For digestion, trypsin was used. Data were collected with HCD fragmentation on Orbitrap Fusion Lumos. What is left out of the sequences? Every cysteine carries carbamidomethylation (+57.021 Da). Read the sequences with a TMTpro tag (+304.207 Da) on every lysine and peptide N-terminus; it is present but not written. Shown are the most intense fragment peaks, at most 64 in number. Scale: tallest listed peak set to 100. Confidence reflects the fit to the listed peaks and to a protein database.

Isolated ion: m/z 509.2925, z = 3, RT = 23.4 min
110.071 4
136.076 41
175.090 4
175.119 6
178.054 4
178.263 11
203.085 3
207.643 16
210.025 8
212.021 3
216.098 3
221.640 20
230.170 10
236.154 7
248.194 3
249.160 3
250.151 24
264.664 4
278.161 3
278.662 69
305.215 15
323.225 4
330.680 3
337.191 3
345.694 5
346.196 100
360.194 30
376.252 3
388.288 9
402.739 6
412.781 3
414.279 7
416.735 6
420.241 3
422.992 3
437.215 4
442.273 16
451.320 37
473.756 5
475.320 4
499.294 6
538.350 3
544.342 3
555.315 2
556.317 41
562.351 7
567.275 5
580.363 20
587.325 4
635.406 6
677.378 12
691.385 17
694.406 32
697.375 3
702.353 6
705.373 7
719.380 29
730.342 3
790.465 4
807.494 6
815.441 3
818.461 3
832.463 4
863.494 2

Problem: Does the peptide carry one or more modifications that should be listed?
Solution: No, nothing to report.

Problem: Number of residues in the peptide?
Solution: Residue count: 8.

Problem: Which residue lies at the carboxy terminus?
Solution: Lysine, K.

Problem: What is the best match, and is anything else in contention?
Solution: HGGYLNEK
Confidence in the match: 0.99

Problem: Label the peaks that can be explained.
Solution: immonium H at 110.071, immonium Y at 136.076, b1^2 at 221.640, b2^2 at 250.151, b3^2 at 278.662, whole tag at 305.215, b4^2 at 360.194, a1 at 414.279, b5^2 at 416.735, b1 at 442.273, y1 at 451.320, b6^2 at 473.756, b2 at 499.294, b3 at 556.317, y2-H2O at 562.351, y2 at 580.363, y3-NH3 at 677.378, a4 at 691.385, y3 at 694.406, b4 at 719.380, y4-NH3 at 790.465, y4 at 807.494, b5 at 832.463

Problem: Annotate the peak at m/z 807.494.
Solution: m/z 807.494 is due to y4, that is, the last 4 residues (LNEK), charge 1+.

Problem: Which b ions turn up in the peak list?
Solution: b1, b2, b3, b4, b5 and b6.

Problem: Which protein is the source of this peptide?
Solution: SPARC-like protein 1 (Sparcl1, P70663), residues 531 to 538.